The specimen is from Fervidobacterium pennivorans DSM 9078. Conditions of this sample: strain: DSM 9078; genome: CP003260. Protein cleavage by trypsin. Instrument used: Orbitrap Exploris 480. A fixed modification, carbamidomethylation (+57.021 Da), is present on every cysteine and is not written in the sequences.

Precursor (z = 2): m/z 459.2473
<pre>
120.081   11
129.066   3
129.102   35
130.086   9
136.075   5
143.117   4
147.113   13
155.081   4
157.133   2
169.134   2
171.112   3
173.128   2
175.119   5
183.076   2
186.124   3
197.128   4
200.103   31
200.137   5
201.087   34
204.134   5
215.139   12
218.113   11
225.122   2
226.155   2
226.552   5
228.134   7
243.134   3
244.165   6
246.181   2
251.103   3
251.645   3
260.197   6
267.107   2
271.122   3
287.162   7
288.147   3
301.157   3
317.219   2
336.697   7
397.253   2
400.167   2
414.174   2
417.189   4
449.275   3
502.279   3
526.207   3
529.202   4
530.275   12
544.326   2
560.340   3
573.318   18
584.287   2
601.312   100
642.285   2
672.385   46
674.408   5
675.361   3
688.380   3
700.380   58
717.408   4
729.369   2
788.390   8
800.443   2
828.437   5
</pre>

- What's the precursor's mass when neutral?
  Take the m/z, subtract 1.00728, multiply what remains by 2, and you get 916.480 Da.

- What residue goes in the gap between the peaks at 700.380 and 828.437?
  Observed difference: 128.057. Matching residue: glutamine (Q). Residue mass: 128.059.

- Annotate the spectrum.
  218.113: y2 +QA, 288.147: b2 +MR, 417.189: b3 +E, 530.275: b4 +L, 601.312: b5 +A, 301.157: b5++, 700.380: b6 +V, 828.437: b7 +Q, 200.103: y2-H2O, 201.087: y2-NH3, 271.122: b2-NH3, 400.167: b3-NH3, 584.287: b5-NH3, 502.279: a4, 573.318: a5, 672.385: a6, 800.443: a7, 143.117: internal AV-CO, 171.112: internal AV, 200.137: internal VQ-CO, 215.139: internal EL-CO, 225.122: internal EL-H2O, 228.134: internal VQ, 243.134: internal EL

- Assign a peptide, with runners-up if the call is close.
  MRELAVQA
ID confidence: firm, 99%

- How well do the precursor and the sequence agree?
  The theoretical value, m/z 459.2473, yields a relative error of 0.0 ppm.

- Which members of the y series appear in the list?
  y2.